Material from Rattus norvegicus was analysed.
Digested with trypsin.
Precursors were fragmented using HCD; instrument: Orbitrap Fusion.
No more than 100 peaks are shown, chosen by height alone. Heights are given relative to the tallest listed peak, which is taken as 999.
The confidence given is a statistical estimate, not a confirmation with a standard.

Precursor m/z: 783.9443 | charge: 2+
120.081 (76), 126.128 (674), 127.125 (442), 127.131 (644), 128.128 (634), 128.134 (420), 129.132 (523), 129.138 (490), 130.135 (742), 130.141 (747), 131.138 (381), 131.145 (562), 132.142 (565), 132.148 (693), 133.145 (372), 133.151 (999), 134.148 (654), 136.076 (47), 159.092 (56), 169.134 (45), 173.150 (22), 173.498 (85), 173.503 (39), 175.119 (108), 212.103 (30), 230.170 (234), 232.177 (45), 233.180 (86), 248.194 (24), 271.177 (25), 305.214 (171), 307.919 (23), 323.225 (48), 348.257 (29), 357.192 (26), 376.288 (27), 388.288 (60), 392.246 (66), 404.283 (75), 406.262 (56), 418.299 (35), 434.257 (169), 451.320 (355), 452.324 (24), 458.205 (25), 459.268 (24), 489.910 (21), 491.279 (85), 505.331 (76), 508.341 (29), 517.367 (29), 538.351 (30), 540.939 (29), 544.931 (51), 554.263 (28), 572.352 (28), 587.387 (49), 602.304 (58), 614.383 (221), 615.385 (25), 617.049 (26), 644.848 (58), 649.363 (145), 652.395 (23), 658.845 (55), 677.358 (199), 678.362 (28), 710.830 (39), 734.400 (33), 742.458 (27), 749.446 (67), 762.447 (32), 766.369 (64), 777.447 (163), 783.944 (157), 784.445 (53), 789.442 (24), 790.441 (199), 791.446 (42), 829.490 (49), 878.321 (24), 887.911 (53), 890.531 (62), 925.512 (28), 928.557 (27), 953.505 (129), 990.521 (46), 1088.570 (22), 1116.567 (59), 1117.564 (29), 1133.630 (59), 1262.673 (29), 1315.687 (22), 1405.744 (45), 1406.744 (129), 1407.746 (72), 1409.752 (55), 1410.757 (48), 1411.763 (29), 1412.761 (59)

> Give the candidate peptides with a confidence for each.
[+304.2071]-EGWLYYK[+304.2071], 99%

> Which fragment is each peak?
451.320 (y1), 614.383 (y2), 777.447 (y3), 890.531 (y4), 1133.630 (y6), 434.257 (b1), 491.279 (b2), 677.358 (b3), 790.441 (b4), 953.505 (b5), 1116.567 (b6), 406.262 (a1), 649.363 (a3), 762.447 (a4), 925.512 (a5), 1088.570 (a6), 783.944 (prec^2+), 357.192 (internal-GWL), 136.076 (immonium Y), 159.092 (immonium W), 305.214 (whole tag), 126.128 (reporter), 127.125 (reporter), 127.131 (reporter), 128.128 (reporter), 128.134 (reporter), 129.132 (reporter), 129.138 (reporter), 130.135 (reporter), 130.141 (reporter), 131.138 (reporter), 131.145 (reporter), 132.142 (reporter), 132.148 (reporter), 133.145 (reporter), 133.151 (reporter), 134.148 (reporter), 452.324 (y1 13C), 615.385 (y2 13C), 678.362 (b3 13C), 784.445 (prec^2+ 13C), 791.446 (b4 13C), 1117.564 (b6 13C)

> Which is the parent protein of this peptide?
Rho GTPase activating protein 23 (Arhgap23, F1M2D4), residues 719 to 725; the same sequence is also encoded elsewhere (other genes: 1).